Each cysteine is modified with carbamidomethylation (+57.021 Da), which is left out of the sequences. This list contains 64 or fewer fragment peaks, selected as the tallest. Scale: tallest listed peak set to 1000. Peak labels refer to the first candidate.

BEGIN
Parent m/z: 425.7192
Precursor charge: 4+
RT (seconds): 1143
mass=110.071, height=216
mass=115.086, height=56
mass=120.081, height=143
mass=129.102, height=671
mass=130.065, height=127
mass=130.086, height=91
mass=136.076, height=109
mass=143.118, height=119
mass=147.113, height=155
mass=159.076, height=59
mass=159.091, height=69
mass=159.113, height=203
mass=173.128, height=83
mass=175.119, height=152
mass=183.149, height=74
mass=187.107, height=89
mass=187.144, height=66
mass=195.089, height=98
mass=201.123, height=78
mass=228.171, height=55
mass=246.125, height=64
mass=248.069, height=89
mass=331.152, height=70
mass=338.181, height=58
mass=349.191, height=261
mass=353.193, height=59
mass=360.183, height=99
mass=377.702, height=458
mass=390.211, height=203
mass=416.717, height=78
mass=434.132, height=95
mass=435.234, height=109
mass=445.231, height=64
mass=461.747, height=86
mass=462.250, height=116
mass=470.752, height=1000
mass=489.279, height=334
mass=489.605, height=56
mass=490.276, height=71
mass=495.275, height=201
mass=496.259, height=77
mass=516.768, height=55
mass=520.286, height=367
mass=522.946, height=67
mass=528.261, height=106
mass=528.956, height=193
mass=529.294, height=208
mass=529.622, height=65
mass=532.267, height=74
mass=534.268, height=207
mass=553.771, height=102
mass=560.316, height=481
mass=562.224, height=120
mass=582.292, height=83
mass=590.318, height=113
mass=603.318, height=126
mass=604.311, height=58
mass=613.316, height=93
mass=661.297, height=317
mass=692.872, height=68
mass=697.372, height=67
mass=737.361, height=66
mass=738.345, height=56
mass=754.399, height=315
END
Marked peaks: imm H (110.07); internal AS (159.08); internal VS-CO (159.11); internal SL-CO (173.13); y1 (175.12); internal VS (187.11); internal GH (195.09); internal SL (201.12); b2 (228.17); internal SC (248.07); b6 2+ (331.15); y6 2+ (349.19); y7 2+ (377.70); y11 3+ (390.21); internal SCGE (434.13); y9-H2O 2+ (461.75); y9 2+ (470.75); y4 (489.28); y10 2+ (520.29); y15 3+ (534.27); y5 (560.32); y12-H2O 2+ (604.31); y12 2+ (613.32); b6 (661.30); y6 (697.37); y7 (754.40)
Proposed peptides:
1. VKSCGEVSVGHASLNR - 0.99
Calculated mass: 1698.8472 Da; Bond coverage: 11 of 15; Residues whose order the peaks leave open: S3-C4, S8-V9, S13-N15

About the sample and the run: Recorded for this sample: run type: standard. The fragmentation method was HCD. These are synthetic peptides, not a digest.